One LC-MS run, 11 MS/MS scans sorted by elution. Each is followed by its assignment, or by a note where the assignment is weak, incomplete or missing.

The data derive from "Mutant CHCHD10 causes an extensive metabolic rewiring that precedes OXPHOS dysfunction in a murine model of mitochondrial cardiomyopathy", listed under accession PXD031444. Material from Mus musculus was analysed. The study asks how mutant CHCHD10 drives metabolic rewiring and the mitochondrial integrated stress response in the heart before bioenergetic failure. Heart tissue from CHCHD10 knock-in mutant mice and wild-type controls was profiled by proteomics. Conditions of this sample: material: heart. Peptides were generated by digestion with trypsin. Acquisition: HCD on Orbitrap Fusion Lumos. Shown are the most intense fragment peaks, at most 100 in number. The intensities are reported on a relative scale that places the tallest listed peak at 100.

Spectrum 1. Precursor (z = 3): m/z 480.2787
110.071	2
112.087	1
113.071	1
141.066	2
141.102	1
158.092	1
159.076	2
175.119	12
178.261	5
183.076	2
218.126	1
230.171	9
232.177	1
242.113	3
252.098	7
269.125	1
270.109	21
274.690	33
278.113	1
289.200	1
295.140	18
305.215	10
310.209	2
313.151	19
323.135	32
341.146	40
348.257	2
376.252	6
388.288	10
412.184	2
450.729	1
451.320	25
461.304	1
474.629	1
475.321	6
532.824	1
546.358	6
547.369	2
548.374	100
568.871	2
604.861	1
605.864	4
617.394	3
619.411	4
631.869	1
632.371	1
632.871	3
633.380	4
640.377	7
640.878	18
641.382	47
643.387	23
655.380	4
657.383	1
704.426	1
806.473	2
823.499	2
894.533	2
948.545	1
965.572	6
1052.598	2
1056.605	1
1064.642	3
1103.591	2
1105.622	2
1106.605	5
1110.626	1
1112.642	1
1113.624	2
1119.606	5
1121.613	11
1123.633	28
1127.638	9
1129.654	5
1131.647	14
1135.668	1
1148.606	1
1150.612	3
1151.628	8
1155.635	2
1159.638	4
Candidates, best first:
#1 [+304.2071]-AWAEEPK[+304.2071] - 0.80
Peaks accounted for:
274.690	y2^2
305.215	intact tag
348.257	a1
376.252	b1
451.320	y1
548.374	y2
Looks chimeric with: [+304.2071]-AVAASK[+304.2071]ER/3 at m/z 480.63, with y1 175.119, b2 475.321, b3 546.358, b4 617.394, b5 704.426, y4 823.499, y5 894.533, y6 965.572, y7 1064.642

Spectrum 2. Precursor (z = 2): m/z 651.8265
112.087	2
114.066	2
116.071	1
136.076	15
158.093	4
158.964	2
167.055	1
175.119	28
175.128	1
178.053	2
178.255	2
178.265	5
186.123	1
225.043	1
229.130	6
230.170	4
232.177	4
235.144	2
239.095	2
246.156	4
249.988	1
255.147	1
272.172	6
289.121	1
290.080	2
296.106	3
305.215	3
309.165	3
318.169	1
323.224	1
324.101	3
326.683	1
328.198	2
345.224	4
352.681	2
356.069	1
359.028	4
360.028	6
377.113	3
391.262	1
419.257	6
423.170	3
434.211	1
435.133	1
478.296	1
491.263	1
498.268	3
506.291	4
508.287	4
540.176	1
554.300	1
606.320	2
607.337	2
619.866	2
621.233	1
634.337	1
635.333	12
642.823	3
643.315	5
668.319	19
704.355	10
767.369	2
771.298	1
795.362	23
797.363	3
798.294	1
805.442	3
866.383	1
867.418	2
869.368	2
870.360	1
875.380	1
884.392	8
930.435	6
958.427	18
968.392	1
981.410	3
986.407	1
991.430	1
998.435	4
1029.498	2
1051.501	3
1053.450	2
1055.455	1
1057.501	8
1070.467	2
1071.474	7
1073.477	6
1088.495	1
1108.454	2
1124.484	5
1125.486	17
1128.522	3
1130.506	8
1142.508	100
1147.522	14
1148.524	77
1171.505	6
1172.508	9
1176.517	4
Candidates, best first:
#1 [+304.2071]-NSEC[+57.0215]YVAR - 0.99
Peaks accounted for:
112.087	imm. R-17
136.076	imm. Y
158.093	y1-17
175.119	y1
229.130	y2-17
246.156	y2
305.215	intact tag
328.198	y3-17
345.224	y3
377.113	int(SEC[+57.0215])
391.262	a1
419.257	b1
423.170	int(C[+57.0215]YV)
478.296	a2
491.263	y4-17
506.291	b2
508.287	y4
540.176	int(SEC[+57.0215]Y)
607.337	a3
635.333	b3
642.823	p-18^2
643.315	p-17^2
668.319	y5
767.369	a4
795.362	b4
797.363	y6
866.383	y7-18
884.392	y7
930.435	a5
958.427	b5
1029.498	a6
1057.501	b6
1128.522	b7

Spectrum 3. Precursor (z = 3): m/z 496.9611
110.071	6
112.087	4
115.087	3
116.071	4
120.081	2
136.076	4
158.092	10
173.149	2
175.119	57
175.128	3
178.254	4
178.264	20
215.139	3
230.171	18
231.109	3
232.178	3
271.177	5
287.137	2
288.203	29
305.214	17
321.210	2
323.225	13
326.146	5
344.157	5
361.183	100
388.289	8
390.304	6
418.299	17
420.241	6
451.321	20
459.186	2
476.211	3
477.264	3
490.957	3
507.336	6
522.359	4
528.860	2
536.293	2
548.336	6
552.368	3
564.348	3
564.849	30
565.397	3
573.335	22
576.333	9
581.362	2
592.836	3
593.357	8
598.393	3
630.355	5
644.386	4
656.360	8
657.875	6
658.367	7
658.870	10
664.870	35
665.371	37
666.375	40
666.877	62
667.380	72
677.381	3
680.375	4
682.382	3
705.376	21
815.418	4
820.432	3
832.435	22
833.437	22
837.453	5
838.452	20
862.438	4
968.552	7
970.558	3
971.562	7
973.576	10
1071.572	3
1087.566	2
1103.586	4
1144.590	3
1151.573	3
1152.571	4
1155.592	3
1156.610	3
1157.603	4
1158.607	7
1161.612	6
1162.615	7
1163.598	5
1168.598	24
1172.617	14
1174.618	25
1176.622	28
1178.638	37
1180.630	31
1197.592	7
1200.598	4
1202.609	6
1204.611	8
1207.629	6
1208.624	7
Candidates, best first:
#1 [+304.2071]-IYK[+304.2071]DGER - 0.99
Peaks accounted for:
112.087	imm. R-17
136.076	imm. Y
158.092	y1-17
175.119	y1
287.137	y2-17
305.214	intact tag
344.157	y3-17
361.183	y3
390.304	a1
418.299	b1
459.186	y4-17
476.211	y4
490.957	p-18^3
507.336	b3^2
536.293	y6^2
564.849	b4^2
581.362	b2
593.357	b5^2
657.875	b6^2
1071.572	y6

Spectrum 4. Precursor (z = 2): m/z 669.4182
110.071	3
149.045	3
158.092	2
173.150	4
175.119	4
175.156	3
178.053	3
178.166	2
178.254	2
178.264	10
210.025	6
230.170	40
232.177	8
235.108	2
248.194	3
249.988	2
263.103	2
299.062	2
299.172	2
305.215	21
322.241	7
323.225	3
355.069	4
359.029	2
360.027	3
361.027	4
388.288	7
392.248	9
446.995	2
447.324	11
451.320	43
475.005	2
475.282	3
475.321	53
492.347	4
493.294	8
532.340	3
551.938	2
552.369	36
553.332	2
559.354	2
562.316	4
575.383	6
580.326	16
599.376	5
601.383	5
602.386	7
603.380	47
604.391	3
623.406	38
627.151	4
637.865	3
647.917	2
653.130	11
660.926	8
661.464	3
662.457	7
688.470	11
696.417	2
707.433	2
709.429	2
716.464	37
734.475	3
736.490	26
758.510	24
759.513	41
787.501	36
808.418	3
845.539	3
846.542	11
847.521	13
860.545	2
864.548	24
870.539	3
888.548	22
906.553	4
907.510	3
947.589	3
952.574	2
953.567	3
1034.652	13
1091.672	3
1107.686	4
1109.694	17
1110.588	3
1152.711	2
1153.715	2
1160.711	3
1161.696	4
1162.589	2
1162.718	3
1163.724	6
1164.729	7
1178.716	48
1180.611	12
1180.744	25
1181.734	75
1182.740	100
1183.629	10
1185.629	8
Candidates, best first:
#1 [+304.2071]-STSPPLK[+304.2071] - 0.90
Peaks accounted for:
305.215	intact tag
392.248	b1
451.320	y1
475.282	b2-18
493.294	b2
562.316	b3-18
580.326	b3
661.464	y3
758.510	y4
845.539	y5

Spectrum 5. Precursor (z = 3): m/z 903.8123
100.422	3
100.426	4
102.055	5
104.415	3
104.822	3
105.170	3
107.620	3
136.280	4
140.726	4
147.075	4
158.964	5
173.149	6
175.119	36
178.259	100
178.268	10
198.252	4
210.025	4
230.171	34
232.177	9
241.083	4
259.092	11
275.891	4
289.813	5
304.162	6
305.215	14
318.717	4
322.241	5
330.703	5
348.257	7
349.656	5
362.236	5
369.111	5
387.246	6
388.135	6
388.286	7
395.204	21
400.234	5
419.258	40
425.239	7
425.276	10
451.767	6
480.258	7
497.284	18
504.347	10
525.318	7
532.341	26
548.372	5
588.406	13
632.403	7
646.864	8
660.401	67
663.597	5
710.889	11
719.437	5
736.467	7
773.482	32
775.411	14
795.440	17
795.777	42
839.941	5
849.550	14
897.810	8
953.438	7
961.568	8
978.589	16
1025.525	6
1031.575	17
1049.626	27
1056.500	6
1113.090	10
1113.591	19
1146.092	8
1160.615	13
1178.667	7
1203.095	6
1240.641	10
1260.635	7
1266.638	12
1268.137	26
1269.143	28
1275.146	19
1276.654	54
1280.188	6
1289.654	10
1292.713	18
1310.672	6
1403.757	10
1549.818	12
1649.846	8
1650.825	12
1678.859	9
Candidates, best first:
#1 [+304.2071]-NLQLEEEEQNEAELK[+304.2071]ER - 0.99
Peaks accounted for:
102.055	imm. E
175.119	y1
241.083	int(EE-18)
259.092	int(EE)
304.162	y2
305.215	intact tag
388.135	int(EEE)
419.258	b1
425.276	y4^2
504.347	a2
525.318	y6^2
532.341	b2
632.403	a3
646.864	y8^2
660.401	b3
710.889	y9^2
719.437	y3-17
736.467	y3
773.482	b4
775.411	y10^2
839.941	y11^2
849.550	y4
897.810	p-18^3
961.568	y5-17
978.589	y5
1025.525	y14^2
1031.575	b6
1049.626	y6
1146.092	y16^2
1160.615	b7
1178.667	y7
1289.654	b8
1292.713	y8
1403.757	y9-17
1549.818	y10
1678.859	y11

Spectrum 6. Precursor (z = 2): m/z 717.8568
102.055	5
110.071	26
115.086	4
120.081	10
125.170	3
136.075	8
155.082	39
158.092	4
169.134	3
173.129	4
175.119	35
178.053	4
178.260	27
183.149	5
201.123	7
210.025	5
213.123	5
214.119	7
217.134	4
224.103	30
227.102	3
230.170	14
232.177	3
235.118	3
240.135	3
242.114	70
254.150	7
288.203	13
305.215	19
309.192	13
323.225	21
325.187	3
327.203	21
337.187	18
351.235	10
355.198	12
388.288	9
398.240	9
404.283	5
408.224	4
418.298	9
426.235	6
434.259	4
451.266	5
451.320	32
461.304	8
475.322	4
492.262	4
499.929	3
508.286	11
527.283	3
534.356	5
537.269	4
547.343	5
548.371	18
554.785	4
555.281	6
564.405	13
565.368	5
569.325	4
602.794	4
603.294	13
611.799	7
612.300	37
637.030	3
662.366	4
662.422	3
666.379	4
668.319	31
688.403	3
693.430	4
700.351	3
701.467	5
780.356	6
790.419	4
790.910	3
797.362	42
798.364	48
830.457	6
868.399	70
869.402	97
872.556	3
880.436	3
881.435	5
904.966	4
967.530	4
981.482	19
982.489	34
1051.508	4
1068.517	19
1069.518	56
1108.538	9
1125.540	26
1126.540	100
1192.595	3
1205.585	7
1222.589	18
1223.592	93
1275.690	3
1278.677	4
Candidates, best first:
#1 [+42.0106]-AVPGSLAEC[+57.0215]GYIR - 0.99
Peaks accounted for:
102.055	imm. E
136.075	imm. Y
158.092	y1-17
175.119	y1
213.123	b2
224.103	int(PGS-18)
242.114	int(PGS)
254.150	int(VPG)
288.203	y2
355.198	int(PGSL)
426.235	int(PGSLA)
451.266	y3
508.286	y4
555.281	int(PGSLAE)
602.794	y11-18^2
611.799	y11^2
668.319	y5
797.362	y6
868.399	y7
981.482	y8
1068.517	y9
1125.540	y10
1222.589	y11

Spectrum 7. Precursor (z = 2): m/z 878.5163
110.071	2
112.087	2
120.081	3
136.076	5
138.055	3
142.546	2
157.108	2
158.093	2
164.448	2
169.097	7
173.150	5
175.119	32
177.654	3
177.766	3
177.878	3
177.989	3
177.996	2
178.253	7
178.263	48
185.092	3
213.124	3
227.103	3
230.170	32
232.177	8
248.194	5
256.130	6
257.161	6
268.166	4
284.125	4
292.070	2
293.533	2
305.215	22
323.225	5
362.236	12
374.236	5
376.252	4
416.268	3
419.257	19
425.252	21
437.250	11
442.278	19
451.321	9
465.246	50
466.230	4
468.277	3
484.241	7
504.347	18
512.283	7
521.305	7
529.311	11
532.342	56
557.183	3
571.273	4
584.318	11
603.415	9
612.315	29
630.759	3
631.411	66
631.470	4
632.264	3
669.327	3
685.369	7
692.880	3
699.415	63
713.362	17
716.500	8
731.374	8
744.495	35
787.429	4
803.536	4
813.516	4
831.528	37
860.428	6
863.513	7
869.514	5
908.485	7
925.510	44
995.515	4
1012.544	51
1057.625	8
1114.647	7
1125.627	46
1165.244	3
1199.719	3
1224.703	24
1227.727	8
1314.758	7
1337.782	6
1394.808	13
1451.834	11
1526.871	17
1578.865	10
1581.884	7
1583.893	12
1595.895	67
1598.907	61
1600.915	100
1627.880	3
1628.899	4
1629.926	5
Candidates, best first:
#1 [+304.2071]-GGLVISPEGLSPAVR - 0.99
Peaks accounted for:
112.087	imm. R-17
157.108	y1-18
158.093	y1-17
169.097	int(PA)
175.119	y1
185.092	int(SP)
227.103	int(PE)
256.130	int(SPA)
257.161	y2-17
268.166	int(PAV)
284.125	int(PEG)
305.215	intact tag
362.236	b1
419.257	b2
425.252	y4-17
442.278	y4
484.241	int(PEGLS)
504.347	a3
512.283	y5-17
529.311	y5
532.342	b3
603.415	a4
631.411	b4
699.415	y7
716.500	a5
744.495	b5
803.536	a6
813.516	b6-18
831.528	b6
869.514	p-18^2
908.485	y9-17
925.510	y9
995.515	y10-17
1012.544	y10
1057.625	b8
1114.647	b9
1125.627	y11
1224.703	y12
1227.727	b10
1314.758	b11
1337.782	y13
1394.808	y14

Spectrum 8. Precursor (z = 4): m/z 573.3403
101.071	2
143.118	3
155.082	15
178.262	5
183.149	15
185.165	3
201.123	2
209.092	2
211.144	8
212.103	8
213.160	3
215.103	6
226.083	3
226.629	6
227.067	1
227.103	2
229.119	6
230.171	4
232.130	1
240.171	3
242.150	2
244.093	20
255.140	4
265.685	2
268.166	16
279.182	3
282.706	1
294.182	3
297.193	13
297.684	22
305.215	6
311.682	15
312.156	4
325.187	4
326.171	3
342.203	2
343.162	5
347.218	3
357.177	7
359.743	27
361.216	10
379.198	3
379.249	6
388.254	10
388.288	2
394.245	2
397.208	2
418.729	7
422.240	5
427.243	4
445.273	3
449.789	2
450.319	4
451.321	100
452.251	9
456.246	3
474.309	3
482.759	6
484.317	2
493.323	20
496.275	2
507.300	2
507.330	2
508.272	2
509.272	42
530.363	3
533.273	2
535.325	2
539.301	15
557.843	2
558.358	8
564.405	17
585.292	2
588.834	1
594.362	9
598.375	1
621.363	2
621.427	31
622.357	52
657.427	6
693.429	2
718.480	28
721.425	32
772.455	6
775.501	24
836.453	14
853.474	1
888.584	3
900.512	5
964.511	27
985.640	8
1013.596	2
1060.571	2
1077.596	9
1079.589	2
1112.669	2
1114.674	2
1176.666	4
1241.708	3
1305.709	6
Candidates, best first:
#1 [+304.2071]-M[+15.9949]GLVDQLVEPLGPGIK[+304.2071] - 0.99
Peaks accounted for:
101.071	imm. Q
155.082	int(GP)
183.149	int(PL-28)
185.165	int(LV-28)
201.123	int(VE-28)
209.092	int(EP-18)
211.144	int(PL)
212.103	int(GPG)
213.160	int(LV)
215.103	int(VD)
227.103	int(EP)
229.119	int(VE)
242.150	int(QL)
244.093	int(DQ)
268.166	int(PLG)
282.706	y2^2
305.215	intact tag
325.187	int(LGPG)
326.171	int(VEP)
342.203	int(LVE)
343.162	int(VDQ)
357.177	int(DQL)
359.743	y4^2
388.254	y5^2
397.208	int(EPLG)
422.240	int(PLGPG)
445.273	b2-64
451.321	y1
452.251	b1
456.246	int(LVDQ)
493.323	y7^2
509.272	b2
535.325	int(PLGPGI)
557.843	y8^2
558.358	b3-64
564.405	y2
594.362	a3
598.375	y9-18^2
621.427	y3
622.357	b3
657.427	b4-64
693.429	a4
718.480	y4
721.425	b4
772.455	b5-64
775.501	y5
836.453	b5
888.584	y6
900.512	b6-64
964.511	b6
985.640	y7
1013.596	b7-64
1060.571	b7-17
1077.596	b7
1112.669	b8-64
1114.674	y8
1176.666	b8
1241.708	b9-64
1305.709	b9

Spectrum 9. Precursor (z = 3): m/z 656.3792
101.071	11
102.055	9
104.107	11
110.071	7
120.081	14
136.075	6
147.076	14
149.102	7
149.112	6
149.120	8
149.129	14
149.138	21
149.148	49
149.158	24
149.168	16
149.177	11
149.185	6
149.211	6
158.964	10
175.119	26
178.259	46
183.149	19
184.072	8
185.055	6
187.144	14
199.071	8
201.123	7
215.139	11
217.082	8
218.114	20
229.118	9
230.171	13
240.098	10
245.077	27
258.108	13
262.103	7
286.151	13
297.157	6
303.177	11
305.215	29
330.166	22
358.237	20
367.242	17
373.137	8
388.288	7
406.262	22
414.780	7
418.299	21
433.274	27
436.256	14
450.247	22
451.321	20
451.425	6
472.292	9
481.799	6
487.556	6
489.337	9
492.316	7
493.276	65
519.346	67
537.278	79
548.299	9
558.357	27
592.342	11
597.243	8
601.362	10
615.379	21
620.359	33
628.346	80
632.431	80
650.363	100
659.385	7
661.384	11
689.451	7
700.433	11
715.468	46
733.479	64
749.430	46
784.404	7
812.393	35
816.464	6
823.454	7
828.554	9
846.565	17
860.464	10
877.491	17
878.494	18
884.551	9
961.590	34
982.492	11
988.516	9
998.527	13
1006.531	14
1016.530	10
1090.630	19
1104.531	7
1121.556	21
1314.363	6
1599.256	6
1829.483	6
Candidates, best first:
#1 [+304.2071]-TLLTLDEQVLSFQR - 0.99
Peaks accounted for:
101.071	imm. Q
102.055	imm. E
120.081	imm. F
175.119	y1
286.151	y2-17
303.177	y2
305.215	intact tag
330.166	int(TLD)
373.137	int(DEQ)
406.262	b1
450.247	y3
519.346	b2
537.278	y4
632.431	b3
650.363	y5
715.468	b4-18
733.479	b4
749.430	y6
828.554	b5-18
846.565	b5
860.464	y7-17
877.491	y7
878.494	y7 13C
961.590	b6
988.516	y8-18
1006.531	y8
1090.630	b7
1104.531	y9-17
1121.556	y9

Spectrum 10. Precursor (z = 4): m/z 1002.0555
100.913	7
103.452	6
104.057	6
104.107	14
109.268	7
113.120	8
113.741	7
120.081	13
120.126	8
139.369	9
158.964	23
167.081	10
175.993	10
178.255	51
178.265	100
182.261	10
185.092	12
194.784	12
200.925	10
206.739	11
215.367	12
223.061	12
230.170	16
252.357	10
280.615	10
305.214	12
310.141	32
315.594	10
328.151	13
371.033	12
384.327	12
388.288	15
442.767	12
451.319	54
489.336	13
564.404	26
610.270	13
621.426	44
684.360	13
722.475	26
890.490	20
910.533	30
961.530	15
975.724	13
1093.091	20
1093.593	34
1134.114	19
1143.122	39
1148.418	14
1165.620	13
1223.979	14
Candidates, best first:
#1 [+304.2071]-AITDGQAGFGNDTLSK[+304.2071]VPGISSIEQGMTGLK[+304.2071] - 0.90
Peaks accounted for:
120.081	imm. F
305.214	intact tag
451.319	y1
489.336	b2
564.404	y2
621.426	y3
722.475	y4
890.490	b6
910.533	y6
961.530	b7
1093.091	b16^2
1093.593	b16^2 13C
1134.114	b17-17^2
1165.620	b9

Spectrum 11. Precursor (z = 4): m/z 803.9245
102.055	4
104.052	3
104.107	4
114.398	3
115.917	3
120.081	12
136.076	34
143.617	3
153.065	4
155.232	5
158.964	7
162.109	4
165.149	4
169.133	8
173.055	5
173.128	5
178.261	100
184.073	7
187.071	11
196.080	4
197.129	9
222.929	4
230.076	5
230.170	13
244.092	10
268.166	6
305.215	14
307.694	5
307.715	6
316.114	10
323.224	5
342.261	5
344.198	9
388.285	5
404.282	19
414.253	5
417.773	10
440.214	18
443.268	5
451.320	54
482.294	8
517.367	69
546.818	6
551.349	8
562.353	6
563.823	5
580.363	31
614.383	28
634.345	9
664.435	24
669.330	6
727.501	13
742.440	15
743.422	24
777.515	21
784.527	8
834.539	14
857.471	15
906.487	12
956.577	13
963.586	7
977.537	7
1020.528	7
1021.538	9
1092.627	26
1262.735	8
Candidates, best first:
#1 [+304.2071]-VIPLGGDC[+57.0215]TVYPVFVNEAAYYEK[+304.2071] - 0.90
Peaks accounted for:
102.055	imm. E
120.081	imm. F
136.076	imm. Y
230.076	int(GGD)
268.166	int(PLG)
305.215	intact tag
344.198	int(PVF)
404.282	b1
440.214	int(PLGGD)
443.268	int(PVFV)
451.320	y1
517.367	b2
562.353	y2-18
580.363	y2
727.501	b4
743.422	y3
784.527	b5
906.487	y4
956.577	b7
977.537	y5